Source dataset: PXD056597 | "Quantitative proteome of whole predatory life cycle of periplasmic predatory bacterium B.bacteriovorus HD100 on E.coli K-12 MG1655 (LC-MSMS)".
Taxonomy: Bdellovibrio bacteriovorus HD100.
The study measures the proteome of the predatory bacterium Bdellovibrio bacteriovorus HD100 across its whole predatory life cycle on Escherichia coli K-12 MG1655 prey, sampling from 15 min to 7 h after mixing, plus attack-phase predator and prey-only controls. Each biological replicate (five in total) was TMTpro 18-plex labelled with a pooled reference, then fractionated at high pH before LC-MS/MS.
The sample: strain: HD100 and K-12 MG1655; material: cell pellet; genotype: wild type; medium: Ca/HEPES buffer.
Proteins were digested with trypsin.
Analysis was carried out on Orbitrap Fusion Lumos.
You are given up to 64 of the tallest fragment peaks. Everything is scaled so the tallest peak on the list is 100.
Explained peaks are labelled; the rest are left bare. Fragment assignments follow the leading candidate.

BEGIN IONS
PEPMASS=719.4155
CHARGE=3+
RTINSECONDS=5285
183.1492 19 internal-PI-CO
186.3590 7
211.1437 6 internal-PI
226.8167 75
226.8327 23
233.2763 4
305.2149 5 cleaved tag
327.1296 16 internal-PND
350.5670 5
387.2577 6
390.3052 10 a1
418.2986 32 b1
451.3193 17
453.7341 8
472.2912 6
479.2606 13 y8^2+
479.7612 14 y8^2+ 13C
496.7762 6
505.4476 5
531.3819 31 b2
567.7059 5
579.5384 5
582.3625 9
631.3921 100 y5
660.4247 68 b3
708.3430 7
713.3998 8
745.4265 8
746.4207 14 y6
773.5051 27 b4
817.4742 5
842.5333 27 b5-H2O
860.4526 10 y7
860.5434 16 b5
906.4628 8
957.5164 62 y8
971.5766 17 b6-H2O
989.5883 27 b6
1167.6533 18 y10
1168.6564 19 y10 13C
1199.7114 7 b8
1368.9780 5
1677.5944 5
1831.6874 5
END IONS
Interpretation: [TMTpro]-IIELSEPIPNDPIVFR, probability 0.99
Formula: C94[13C]7H163N21[15N]2O28 | Mass error: +1.5 ppm | Share of listed intensity explained: 70% | Backbone bonds with an ion: 10 of 15 | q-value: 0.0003 | Observed mass: 2155.225 Da